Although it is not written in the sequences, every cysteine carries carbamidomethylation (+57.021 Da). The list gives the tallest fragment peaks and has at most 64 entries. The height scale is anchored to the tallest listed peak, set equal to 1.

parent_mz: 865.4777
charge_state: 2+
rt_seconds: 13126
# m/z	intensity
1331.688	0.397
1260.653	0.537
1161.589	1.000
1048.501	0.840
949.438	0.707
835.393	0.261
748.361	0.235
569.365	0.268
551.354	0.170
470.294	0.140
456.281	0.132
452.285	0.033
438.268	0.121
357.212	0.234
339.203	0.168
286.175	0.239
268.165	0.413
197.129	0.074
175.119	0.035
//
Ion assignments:
175.12 y(1)+
197.13 b(2)-H2O+
268.17 b(3)-H2O+
286.18 b(3)+
357.21 int. TALA
452.29 b(5)-H2O+
470.29 b(5)+
551.35 b(6)-H2O+
569.37 b(6)+
748.36 y(6)+
835.39 y(7)+
949.44 y(8)+
1048.50 y(9)+
1161.59 y(10)+
1260.65 y(11)+
1331.69 y(12)+
Possible peptides:
- LTALAVLVNSPFEAER - 99%
Mods: none
Elemental formula: C78H128N20O24
Theoretical neutral mass: 1728.9410 Da
Matched intensity: 93%
Bonds covered: 9 of 15
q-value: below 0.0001
Protein match: Aminopeptidase N (pepN, Q88LB8)
Position in protein: 728-743
Neutral mass: 1728.941 Da
Order not shown by the fragments: L1-A3, P11-E15

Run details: Species of origin: Pseudomonas putida KT2440. Cleaved with trypsin. MS instrument: LTQ Orbitrap XL.